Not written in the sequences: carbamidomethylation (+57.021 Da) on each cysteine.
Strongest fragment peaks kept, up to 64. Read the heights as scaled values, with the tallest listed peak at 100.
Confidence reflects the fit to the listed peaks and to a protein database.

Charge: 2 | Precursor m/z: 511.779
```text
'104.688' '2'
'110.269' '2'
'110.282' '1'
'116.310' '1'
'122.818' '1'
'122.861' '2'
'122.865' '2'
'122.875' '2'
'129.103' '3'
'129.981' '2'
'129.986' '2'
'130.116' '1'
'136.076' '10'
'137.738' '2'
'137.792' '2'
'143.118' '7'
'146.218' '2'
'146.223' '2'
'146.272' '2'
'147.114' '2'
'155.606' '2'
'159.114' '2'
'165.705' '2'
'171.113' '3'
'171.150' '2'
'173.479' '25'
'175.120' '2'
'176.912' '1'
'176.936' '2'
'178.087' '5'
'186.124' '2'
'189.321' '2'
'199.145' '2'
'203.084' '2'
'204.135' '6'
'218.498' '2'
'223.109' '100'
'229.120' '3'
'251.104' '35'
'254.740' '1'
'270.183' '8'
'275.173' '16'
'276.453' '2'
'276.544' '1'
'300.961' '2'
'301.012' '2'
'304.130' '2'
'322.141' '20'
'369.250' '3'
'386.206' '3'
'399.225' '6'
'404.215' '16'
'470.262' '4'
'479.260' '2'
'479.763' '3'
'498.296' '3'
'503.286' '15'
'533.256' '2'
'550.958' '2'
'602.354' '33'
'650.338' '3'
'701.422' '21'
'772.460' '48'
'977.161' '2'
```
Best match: SYAVVVEAGK (firm)
Intensity explained: 78%; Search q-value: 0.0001; Protein match: CBS domain protein (DVU_2516, Q728T6); Location: 130-139; Taxon: Nitratidesulfovibrio vulgaris; Order taken from the database: S1-Y2
Marked peaks: y1 147.114, y2 204.135, y3 275.173, y4 404.215, y5 503.286, y6 602.354, y7 701.422, y8 772.460, b2 251.104, b3 322.141, y1-H2O 129.103, y2-H2O 186.124, y4-H2O 386.206, b3-H2O 304.130, a2 223.109, internal AV-CO 143.118, internal AV 171.113, internal VV-CO 171.150, internal VV 199.145, internal VE 229.120, internal AVV 270.183, internal AVVV 369.250, internal VVEA 399.225, immonium Y 136.076

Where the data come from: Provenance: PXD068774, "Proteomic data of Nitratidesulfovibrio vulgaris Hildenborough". The origin of the sample is Nitratidesulfovibrio vulgaris str. Hildenborough. The study examines how the sulfonamide antibiotic sulfamethoxazole (SMX) affects the physiology and proteome of the sulfate-reducing bacterium Nitratidesulfovibrio vulgaris Hildenborough, which transforms SMX anaerobically. Triplicate cultures grown on hydrogen plus acetate with sulfate, with or without 100 µM SMX, and SMX cultures grown with lactate and sulfate were harvested in stationary phase for label-free shotgun proteomics. Recorded for this sample: strain: Hildenborough DSM 644; material: whole cell pellet; treatment: no sulfamethoxazole; dose: 0 µM; medium: hydrogen, acetate, sulfate; time: day 31, late stationary phase; extract: tryptic digest of crude extract. enzyme=trypsin. Fragment spectra were generated by HCD and measured on Orbitrap Fusion.